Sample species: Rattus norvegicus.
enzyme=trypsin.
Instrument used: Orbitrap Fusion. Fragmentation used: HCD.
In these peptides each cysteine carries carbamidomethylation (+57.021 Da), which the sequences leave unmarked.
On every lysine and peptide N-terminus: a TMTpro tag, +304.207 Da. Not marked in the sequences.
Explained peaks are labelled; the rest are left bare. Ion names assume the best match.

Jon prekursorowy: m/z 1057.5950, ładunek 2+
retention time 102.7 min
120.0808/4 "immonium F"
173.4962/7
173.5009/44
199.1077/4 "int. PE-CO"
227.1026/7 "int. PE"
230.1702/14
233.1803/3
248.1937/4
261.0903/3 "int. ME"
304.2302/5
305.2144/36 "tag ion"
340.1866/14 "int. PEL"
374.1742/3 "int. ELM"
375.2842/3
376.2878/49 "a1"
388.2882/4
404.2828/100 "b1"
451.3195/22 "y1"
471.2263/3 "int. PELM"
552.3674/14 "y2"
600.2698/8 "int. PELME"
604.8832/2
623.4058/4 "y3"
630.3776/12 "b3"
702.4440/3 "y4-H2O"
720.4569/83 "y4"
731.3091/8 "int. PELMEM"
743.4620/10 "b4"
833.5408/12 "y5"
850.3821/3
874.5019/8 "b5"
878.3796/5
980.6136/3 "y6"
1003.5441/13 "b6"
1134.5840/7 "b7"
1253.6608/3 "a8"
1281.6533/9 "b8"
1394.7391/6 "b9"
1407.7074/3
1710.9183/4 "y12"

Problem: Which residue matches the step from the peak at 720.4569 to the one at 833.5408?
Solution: Taking the difference yields 113.0839, in agreement with leucine or isoleucine (L/I), residue mass 113.0841.

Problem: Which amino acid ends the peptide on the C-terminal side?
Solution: Lysine (K)

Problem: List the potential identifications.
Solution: VPELMEMFLPATK (99%)

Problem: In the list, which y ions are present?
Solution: y1, y2, y3, y4, y5, y6 and y12.